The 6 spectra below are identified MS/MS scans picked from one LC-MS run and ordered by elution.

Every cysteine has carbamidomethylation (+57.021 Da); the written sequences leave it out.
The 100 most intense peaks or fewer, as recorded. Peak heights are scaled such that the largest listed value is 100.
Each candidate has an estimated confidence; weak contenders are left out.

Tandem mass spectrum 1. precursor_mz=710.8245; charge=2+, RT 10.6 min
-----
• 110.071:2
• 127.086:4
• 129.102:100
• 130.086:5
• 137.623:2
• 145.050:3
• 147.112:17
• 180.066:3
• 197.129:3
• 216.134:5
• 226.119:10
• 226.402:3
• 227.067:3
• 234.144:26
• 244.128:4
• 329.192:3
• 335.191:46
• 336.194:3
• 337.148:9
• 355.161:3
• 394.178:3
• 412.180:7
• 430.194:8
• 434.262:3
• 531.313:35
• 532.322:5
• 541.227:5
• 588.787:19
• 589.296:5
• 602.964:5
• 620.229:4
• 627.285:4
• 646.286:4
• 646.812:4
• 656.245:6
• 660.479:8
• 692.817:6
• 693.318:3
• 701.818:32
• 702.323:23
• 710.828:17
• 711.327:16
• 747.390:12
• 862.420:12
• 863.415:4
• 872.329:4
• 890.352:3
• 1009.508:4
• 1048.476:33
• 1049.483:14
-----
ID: EDKGEDSEPVTSK (confidence 99%)
Error: -1.5 ppm
Bond coverage: 10 of 12
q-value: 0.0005
Fragment assignments: y1 +K (147.11), y2 +S (234.14), y3 +T (335.19), y4 +V (434.26), y5 +P (531.31), y7 +SE (747.39), y8 +D (862.42), y10 +GE (1048.48), y11++ +K (588.79), b4 (430.19), y1-H2O (129.10), y1-NH3 (130.09), y2-H2O (216.13), b2-H2O (227.07), b3-H2O (355.16), b4-H2O (412.18), b5-H2O (541.23), b6-H2O (656.25), b8-H2O (872.33), precursor-H2O++ (701.82), precursor++ (710.83), PV internal (197.13), DK internal (244.13), y3 iso1 (336.19), precursor-H2O++ iso1 (702.32), precursor++ iso1 (711.33), y10 iso1 (1049.48)

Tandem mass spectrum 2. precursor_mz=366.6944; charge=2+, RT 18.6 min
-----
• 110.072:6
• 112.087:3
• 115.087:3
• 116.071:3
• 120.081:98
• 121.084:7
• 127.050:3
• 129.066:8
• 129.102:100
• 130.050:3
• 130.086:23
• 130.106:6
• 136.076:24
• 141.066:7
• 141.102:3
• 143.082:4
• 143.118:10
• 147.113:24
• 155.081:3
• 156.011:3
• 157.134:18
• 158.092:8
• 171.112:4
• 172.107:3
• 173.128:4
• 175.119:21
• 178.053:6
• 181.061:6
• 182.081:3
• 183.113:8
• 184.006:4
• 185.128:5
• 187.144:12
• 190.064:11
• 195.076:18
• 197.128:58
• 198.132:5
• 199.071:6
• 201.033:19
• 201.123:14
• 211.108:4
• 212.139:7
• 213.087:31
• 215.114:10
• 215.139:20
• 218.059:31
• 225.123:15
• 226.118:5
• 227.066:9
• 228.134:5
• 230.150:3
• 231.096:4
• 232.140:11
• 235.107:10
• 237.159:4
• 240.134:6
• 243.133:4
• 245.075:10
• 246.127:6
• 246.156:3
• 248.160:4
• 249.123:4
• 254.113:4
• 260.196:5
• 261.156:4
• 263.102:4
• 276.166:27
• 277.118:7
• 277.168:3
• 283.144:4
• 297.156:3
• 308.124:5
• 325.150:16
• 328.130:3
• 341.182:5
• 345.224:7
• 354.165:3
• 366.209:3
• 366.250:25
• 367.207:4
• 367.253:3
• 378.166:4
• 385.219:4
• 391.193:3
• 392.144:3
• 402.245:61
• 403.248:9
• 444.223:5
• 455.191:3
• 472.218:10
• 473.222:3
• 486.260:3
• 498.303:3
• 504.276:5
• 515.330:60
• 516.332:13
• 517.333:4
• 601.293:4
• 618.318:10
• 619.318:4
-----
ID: GCLGIGR (confidence 98%)
Error: -0.8 ppm
Bond coverage: 5 of 6
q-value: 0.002
Fragment assignments: y1 +R (175.12), y2 +G (232.14), y3 +I (345.22), y4 +G (402.25), y5 +L (515.33), b2 +GC (218.06), y1-NH3 (158.09), y2-NH3 (215.11), y4-NH3 (385.22), y5-NH3 (498.30), a2 (190.06), GIG internal (228.13), Imm-R-NH3 (112.09), y4 iso1 (403.25), y5 iso1 (516.33), y5 iso2 (517.33)

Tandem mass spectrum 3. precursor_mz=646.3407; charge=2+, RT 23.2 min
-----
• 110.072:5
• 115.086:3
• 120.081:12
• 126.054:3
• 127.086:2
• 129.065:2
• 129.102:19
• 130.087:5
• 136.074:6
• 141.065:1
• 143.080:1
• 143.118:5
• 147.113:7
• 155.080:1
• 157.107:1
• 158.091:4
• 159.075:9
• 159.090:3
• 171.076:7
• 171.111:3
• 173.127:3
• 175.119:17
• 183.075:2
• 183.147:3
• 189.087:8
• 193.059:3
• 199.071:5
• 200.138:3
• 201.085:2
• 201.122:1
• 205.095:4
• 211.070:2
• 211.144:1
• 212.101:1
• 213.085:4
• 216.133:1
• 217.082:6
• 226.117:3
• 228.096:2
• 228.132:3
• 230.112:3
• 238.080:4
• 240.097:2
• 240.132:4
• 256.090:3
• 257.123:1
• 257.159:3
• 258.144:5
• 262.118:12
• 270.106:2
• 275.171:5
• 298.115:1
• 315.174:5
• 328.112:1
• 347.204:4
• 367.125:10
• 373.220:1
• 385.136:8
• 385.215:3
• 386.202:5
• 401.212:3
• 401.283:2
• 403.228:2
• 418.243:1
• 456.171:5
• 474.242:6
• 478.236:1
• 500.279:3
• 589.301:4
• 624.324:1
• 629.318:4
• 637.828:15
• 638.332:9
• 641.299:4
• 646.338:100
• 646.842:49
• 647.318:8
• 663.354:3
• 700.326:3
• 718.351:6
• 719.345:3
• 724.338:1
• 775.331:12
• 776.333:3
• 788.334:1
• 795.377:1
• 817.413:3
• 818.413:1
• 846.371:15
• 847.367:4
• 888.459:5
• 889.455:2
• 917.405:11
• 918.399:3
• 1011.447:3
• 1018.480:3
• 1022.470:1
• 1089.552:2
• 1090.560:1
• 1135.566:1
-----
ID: RLTEEFQNVR (confidence 99%)
Error: -0.9 ppm
Bond coverage: 6 of 9
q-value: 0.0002
Fragment assignments: y1 +R (175.12), y5 (663.35), y8 +TEE (1022.47), y9 +L (1135.57), b4 (500.28), b5 +E (629.32), b8 +FQN (1018.48), y1-H2O (157.11), y1-NH3 (158.09), y2-NH3 (257.16), precursor-NH3++ (637.83), precursor++ (646.34), Imm-F (120.08), precursor-NH3++ iso1 (638.33), precursor++ iso1 (646.84)

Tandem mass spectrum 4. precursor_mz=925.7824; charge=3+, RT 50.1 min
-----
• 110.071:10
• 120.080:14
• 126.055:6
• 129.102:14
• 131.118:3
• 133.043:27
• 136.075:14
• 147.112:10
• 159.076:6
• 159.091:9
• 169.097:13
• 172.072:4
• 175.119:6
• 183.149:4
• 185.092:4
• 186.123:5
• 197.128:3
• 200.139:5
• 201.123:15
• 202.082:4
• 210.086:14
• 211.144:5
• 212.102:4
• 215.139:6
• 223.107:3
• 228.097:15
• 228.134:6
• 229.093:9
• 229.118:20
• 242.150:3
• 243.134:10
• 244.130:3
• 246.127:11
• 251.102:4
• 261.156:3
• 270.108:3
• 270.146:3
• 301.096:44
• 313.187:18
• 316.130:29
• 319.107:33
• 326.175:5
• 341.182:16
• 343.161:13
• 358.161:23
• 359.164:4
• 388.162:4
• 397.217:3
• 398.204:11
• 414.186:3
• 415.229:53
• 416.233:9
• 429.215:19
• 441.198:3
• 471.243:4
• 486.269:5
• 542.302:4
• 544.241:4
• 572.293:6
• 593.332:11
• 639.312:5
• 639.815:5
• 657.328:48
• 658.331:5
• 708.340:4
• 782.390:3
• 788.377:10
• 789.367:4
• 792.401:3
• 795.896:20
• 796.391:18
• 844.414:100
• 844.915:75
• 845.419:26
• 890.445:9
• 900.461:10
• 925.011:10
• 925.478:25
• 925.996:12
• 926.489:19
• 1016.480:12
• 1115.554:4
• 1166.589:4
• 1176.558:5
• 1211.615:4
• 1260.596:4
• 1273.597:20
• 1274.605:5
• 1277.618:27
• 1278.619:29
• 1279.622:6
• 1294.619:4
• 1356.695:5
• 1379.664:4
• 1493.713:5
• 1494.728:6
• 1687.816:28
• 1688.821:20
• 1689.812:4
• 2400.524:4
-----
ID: ASCLPAM(+15.99)LLDPPPGSHVIDACAAPGNK (confidence 99%)
Error: +2.3 ppm
Bond coverage: 13 of 26
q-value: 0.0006
Fragment assignments: y1 +K (147.11), y2 +N (261.16), y4 +PG (415.23), y5 +A (486.27), y8 +ACA (788.38), y10 +ID (1016.48), y11 +V (1115.55), y15 (1493.71), y16++ +P (795.90), y17 +P (1687.82), y17++ (844.41), b2 +AS (159.08), b3 +C (319.11), b13 (1379.66), y1-H2O (129.10), y2-NH3 (244.13), y4-H2O (397.22), y4-NH3 (398.20), b3-H2O (301.10), b4-H2O (414.19), PAM(+15.99) internal (316.13), LPAM(+15.99) internal (429.22), PAM(+15.99)LL internal (542.30), PAM(+15.99)LLD internal (657.33), Imm-H (110.07), Imm-C(cam) (133.04), y4 iso1 (416.23), PAM(+15.99)LLD internal iso1 (658.33), y17++ iso1 (844.92), y17++ iso2 (845.42), y15 iso1 (1494.73), y17 iso1 (1688.82), y17 iso2 (1689.81)

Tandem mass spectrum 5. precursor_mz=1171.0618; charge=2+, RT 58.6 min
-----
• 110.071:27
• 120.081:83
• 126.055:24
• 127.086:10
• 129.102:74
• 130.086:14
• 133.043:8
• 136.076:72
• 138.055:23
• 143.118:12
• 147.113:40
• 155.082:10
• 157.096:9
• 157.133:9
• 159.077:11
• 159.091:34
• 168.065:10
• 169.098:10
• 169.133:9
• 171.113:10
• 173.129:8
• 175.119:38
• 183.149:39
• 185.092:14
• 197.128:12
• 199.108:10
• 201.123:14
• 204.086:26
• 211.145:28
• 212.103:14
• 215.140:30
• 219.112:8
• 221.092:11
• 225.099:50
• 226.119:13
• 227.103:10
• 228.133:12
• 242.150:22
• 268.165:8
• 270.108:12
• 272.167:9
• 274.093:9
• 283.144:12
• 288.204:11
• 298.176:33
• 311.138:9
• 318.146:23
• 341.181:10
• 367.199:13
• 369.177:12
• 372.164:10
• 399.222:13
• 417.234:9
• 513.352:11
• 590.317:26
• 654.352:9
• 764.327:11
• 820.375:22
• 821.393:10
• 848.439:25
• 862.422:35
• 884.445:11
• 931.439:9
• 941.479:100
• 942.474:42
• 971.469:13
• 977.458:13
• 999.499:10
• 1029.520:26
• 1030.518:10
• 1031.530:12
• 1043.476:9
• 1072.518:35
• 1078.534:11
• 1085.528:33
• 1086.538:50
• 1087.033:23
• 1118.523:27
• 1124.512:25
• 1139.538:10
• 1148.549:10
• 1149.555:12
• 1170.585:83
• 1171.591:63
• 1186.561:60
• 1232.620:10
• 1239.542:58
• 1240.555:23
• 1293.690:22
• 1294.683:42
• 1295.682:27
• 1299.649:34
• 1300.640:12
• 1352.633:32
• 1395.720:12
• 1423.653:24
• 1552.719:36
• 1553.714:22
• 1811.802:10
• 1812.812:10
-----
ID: TTLTLCVEAIDFDSQACQLR (confidence 99%)
Error: +0.0 ppm
Bond coverage: 11 of 19
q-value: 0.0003
Fragment assignments: y1 +R (175.12), y2 +L (288.20), y7 (862.42), y8 +D (977.46), y9 +F (1124.51), y10 +D (1239.54), y11 +I (1352.63), y12 +A (1423.65), y13 +E (1552.72), y15 +CV (1811.80), b4 (417.23), b2-H2O (185.09), b3-H2O (298.18), b4-H2O (399.22), Imm-F (120.08), Imm-C(cam) (133.04), y10 iso1 (1240.56), y13 iso1 (1553.71), y15 iso1 (1812.81)

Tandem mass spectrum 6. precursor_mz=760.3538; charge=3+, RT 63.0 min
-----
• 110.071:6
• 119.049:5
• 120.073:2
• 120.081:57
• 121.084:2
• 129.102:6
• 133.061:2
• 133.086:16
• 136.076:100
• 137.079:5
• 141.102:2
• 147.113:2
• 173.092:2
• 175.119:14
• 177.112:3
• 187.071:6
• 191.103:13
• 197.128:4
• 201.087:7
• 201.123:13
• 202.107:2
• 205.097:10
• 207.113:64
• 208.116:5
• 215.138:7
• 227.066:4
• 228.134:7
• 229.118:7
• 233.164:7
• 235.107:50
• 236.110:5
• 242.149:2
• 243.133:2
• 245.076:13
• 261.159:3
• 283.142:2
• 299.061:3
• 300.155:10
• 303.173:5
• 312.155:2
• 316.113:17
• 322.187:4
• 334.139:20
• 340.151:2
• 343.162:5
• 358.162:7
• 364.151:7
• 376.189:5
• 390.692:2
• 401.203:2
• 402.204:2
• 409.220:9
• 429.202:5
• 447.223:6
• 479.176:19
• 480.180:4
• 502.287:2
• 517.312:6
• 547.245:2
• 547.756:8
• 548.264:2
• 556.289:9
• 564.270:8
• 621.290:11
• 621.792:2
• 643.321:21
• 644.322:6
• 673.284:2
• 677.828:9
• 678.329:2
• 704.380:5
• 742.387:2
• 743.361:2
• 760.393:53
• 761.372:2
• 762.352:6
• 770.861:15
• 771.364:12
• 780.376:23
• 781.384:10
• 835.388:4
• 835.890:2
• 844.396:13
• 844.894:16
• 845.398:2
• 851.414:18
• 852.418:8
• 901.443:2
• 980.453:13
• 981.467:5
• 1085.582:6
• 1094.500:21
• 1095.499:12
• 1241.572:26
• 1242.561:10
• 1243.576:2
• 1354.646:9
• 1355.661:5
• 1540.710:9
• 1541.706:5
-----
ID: YAEDIFGELFNEAHSFSFR (confidence 99%)
Error: +2.8 ppm
Bond coverage: 16 of 18
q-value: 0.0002
Fragment assignments: y1 +R (175.12), y2 +F (322.19), y3 +S (409.22), y4 +F (556.29), y5 +S (643.32), y6 +H (780.38), y6++ (390.69), y7 +A (851.41), y8 +E (980.45), y9 +N (1094.50), y9++ (547.76), y10 +F (1241.57), y10++ (621.29), y11 +L (1354.65), y11++ (677.83), y13 +GE (1540.71), y13++ (770.86), y14++ +F (844.40), b2 +YA (235.11), b3 +E (364.15), b4 +D (479.18), y13-NH3++ (762.35), y14-H2O++ (835.39), a2 (207.11), AE-CO internal (173.09), GE internal (187.07), AE internal (201.09), DI-CO internal (201.12), FG internal (205.10), EL-CO internal (215.14), ED-H2O internal (227.07), DI internal (229.12), IF-CO internal (233.16), EL internal (243.13), ED internal (245.08), IF internal (261.16), GEL internal (300.16), AED internal (316.11), FGE internal (334.14), EDI-H2O internal (340.15), EDI internal (358.16), DIF internal (376.19), IFGE internal (447.22), Imm-H (110.07), Imm-F (120.08), Imm-Y (136.08), Imm-F iso1 (121.08), Imm-Y iso1 (137.08), a2 iso1 (208.12), b2 iso1 (236.11), b4 iso1 (480.18), y10++ iso1 (621.79), y5 iso1 (644.32), y11++ iso1 (678.33), y13++ iso1 (771.36), y6 iso1 (781.38), y14-H2O++ iso1 (835.89), y14++ iso1 (844.89), y14++ iso2 (845.40), y7 iso1 (852.42), y9 iso1 (1095.50), y11 iso1 (1355.66), y13 iso1 (1541.71)

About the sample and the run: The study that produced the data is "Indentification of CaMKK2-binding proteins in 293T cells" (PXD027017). The specimen is from Homo sapiens. Experimental condition: strain: HEK293T; material: cells; genotype: Flag empty vector; treatment: pull-down control (Flag empty vector); extract: anti-Flag immunoprecipitate. Cleavage enzyme: trypsin. Run on Q Exactive, fragmented with HCD.